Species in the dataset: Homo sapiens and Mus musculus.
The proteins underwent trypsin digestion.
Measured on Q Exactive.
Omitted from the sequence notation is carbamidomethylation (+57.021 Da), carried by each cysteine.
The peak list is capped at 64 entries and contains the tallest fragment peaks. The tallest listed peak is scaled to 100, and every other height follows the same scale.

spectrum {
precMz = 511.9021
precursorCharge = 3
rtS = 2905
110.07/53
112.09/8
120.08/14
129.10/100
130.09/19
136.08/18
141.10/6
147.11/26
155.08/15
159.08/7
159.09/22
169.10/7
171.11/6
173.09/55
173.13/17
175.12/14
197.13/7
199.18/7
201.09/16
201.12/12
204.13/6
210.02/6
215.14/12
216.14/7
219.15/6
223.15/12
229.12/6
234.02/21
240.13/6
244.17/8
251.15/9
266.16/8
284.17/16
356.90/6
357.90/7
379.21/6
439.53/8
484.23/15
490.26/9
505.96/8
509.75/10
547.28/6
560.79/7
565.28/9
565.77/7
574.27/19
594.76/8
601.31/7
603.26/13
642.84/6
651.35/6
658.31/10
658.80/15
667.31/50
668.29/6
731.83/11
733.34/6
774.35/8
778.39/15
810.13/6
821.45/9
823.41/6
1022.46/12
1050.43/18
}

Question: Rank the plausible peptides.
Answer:
- AEWERTCGPYHK	99%

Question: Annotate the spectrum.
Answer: y1+ 147.11, y2+ 284.17, y5+ 601.31, y8++ 509.75, y9++ 574.27, y10++ 667.31, y11++ 731.83, b2+ 201.09, y1-H2O+ 129.10, y1-NH3+ 130.09, y2-H2O+ 266.16, y10-H2O++ 658.31, y10-NH3++ 658.80, a2+ 173.09, immonium H 110.07, immonium R-NH3 112.09, immonium Y 136.08, immonium W 159.09

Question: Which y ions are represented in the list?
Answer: y1, y2, y5, y8, y9, y10 and y11.

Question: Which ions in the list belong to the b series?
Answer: b2.

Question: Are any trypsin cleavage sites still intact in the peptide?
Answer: The peptide has 1, after R5.

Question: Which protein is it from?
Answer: Large ribosomal subunit protein mL38 (MRPL38, Q96DV4, Homo sapiens), residues 137 to 148; it is shared, with other genes numbering 1.